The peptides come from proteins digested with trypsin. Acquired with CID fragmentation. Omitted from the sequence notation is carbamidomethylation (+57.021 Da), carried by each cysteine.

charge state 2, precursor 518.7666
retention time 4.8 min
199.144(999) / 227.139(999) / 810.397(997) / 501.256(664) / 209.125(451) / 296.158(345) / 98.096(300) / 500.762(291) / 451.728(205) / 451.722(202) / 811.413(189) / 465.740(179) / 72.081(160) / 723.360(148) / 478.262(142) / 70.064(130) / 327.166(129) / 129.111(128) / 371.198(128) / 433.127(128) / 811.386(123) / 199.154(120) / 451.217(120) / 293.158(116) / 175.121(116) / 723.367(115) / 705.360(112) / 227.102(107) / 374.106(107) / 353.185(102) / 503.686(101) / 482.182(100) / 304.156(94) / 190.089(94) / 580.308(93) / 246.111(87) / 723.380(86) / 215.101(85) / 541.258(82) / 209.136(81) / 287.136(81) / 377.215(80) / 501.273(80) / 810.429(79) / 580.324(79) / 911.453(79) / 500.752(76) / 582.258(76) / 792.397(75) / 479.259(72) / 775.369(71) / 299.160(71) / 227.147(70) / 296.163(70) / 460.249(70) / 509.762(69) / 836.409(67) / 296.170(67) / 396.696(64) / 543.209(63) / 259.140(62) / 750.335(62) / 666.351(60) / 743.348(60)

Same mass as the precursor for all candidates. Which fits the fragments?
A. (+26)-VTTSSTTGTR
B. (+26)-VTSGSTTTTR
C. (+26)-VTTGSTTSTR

Best fit: B
b and y ions matched: 4 for A, 9 for B and 4 for C.

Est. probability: 0.85
Annotated peaks: 72.081 -> immonium V | 98.096 -> a(1) | 175.121 -> y(1) | 199.144 -> a(2) | 209.125 -> b(2)-18 | 227.139 -> b(2) | 246.111 -> internal TSG | 259.140 -> y(2)-17 | 296.163 -> b(3)-18 | 353.185 -> b(4)-18 | 371.198 -> b(4) | 377.215 -> y(3) | 396.696 -> y(8)-18(2+) | 460.249 -> y(4)-18 | 478.262 -> y(4) | 509.762 -> prec-18(2+) | 541.258 -> b(6)-18 | 666.351 -> y(6) | 705.360 -> y(7)-18 | 723.360 -> y(7) | 743.348 -> b(8)-18 | 792.397 -> y(8)-18 | 810.397 -> y(8) | 911.453 -> y(9)